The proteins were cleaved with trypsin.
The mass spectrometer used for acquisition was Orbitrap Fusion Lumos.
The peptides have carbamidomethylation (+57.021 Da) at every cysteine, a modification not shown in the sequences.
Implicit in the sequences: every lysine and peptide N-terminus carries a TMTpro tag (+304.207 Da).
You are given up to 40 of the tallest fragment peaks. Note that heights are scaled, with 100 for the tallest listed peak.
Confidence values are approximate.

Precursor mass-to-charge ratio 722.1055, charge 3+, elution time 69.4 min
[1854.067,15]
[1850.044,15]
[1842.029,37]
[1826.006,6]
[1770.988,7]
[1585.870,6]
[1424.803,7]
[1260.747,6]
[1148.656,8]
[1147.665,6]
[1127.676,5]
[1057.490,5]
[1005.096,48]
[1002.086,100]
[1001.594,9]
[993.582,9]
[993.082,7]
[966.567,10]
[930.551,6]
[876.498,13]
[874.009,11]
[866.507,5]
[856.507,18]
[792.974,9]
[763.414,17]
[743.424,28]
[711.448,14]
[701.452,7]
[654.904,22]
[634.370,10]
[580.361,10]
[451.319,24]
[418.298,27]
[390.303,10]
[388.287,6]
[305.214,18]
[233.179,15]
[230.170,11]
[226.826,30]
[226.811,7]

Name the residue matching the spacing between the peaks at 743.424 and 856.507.
The match is leucine or isoleucine (L/I): gap 113.083, residue mass 113.084.

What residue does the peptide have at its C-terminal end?
Lysine [K].

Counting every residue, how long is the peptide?
Residues: 10.

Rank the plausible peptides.
ISEEIKIYEK [0.99]

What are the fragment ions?
743.424 -> y(3), 418.298 -> b(1), 451.319 -> y(1), 654.904 -> b(6)(2+), 856.507 -> y(4), 305.214 -> cleaved tag, 763.414 -> b(4), 711.448 -> b(7)(2+), 876.498 -> b(5), 874.009 -> y(9)(2+), 580.361 -> y(2), 634.370 -> b(3), 390.303 -> a(1), 792.974 -> b(8)(2+), 701.452 -> y(6)(2+)

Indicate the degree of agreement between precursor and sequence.
The mass error is -1.2 ppm, as the calculated m/z is 722.1064.

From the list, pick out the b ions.
b1, b3, b4, b5, b6, b7 and b8.